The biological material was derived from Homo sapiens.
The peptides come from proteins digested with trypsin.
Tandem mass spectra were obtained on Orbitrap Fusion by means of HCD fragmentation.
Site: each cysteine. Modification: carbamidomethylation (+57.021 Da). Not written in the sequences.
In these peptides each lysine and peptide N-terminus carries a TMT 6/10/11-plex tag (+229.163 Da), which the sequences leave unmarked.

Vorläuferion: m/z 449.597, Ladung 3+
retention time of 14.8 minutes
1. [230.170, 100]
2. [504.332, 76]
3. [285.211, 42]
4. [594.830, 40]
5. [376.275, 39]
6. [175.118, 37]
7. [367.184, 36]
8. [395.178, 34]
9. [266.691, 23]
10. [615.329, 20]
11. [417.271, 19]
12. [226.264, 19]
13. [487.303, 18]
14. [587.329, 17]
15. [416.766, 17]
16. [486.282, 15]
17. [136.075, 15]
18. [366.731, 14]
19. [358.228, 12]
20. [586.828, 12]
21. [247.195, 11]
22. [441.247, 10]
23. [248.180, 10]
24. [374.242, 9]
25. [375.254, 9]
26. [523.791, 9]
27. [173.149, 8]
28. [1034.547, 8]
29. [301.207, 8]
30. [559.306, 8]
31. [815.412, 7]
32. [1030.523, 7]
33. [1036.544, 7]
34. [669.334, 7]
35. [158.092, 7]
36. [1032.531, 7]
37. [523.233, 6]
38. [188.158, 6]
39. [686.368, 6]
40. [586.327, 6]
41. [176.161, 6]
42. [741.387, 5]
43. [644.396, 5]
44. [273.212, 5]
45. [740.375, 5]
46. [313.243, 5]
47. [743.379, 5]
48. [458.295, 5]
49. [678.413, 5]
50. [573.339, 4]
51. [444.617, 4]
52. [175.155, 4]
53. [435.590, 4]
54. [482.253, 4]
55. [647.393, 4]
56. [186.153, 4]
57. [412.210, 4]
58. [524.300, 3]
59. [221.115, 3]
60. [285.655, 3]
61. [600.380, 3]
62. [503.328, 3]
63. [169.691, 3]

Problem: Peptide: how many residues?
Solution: Residues: 8.

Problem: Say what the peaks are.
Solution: 230.170 (whole tag); 175.118 (y1); 266.691 (y2++); 615.329 (b4); 486.282 (b3); 366.731 (y4++); 358.228 (b2); 523.791 (y7++); 301.207 (b1); 815.412 (b6); 669.334 (b5-NH3); 158.092 (y1-NH3); 686.368 (b5); 644.396 (y3-NH3); 273.212 (a1); 458.295 (a3)

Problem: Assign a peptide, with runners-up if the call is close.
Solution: AGQEAEKR
Assignment confidence: confident, 99%
Not ruled out: n/a

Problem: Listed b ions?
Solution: b1, b2, b3, b4, b5 and b6.

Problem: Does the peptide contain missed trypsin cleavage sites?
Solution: It contains 1, located after K7.

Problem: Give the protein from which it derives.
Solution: Cyclin-dependent kinase 13 (CDK13, Q14004), residues 111 to 118.

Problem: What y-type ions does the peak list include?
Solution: y1, y2, y4 and y7.